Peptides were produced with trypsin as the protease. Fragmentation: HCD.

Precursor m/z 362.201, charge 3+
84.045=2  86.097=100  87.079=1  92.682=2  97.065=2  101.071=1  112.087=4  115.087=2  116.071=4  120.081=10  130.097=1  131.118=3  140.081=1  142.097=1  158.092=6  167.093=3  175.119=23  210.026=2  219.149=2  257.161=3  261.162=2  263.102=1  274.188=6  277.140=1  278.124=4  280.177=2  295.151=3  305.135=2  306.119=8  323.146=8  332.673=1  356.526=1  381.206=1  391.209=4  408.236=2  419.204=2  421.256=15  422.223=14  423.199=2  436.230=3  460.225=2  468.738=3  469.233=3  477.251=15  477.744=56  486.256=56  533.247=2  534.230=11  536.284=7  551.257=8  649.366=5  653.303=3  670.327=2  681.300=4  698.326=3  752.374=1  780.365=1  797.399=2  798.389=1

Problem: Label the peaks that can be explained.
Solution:
  84.045 Imm-Q-NH3
  86.097 Imm-L/I
  101.071 Imm-Q
  112.087 Imm-R-NH3
  120.081 Imm-F
  158.092 y1-NH3
  175.119 y1
  257.161 y2-NH3
  263.102 int. DF
  274.188 y2
  295.151 int. QH[Carbamidomethyl]-CO
  323.146 int. QH[Carbamidomethyl]
  332.673 b5^2
  356.526 parent-NH3^3
  408.236 a3
  419.204 b3-NH3
  421.256 y3
  422.223 y6^2
  423.199 int. H[Carbamidomethyl]ID
  436.230 b3
  477.251 y7-H2O^2
  477.744 y7-NH3^2
  486.256 y7^2
  536.284 y4
  551.257 int. QH[Carbamidomethyl]ID
  649.366 y5

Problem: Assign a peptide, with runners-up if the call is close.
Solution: LQH[Carbamidomethyl]IDFVR (strong)

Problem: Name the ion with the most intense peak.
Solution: The identity of the m/z 86.097 peak is Imm-L/I: the immonium ion of leucine or isoleucine.

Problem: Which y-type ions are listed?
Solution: y1, y2, y3, y4, y5, y6 and y7.

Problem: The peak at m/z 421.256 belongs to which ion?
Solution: m/z 421.256 is labelled y3, which refers to the last 3 residues (FVR), charge 1+.